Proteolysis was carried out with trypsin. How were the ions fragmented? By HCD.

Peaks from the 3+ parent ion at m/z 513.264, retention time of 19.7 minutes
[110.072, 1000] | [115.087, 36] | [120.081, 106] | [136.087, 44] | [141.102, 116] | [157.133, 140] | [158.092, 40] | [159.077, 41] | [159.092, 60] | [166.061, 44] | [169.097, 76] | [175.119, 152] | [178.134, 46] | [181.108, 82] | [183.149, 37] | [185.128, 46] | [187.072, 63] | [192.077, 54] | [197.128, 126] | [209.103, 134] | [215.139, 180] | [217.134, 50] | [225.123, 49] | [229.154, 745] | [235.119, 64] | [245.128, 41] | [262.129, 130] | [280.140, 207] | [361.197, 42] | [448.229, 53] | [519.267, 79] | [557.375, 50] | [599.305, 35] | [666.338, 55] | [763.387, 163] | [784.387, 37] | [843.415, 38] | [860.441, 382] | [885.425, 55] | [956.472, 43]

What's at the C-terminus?
Residue: arginine (R).

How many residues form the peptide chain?
13 residues in total.

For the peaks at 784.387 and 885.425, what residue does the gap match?
Observed difference: 101.038. Matching residue: threonine (T). Residue mass: 101.048.

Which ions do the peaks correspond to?
110.072 H immonium, 158.092 y1-NH3, 159.092 W immonium, 175.119 y1, 215.139 a2, 225.123 b2-H2O, 361.197 y2, 599.305 y4, 784.387 y6, 885.425 y7, 956.472 y8

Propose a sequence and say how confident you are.
1. ELELPATGQHTWR, 99%

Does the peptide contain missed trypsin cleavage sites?
Zero missed sites.

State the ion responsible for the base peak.
At m/z 110.072: H immonium, corresponding to the immonium ion of histidine.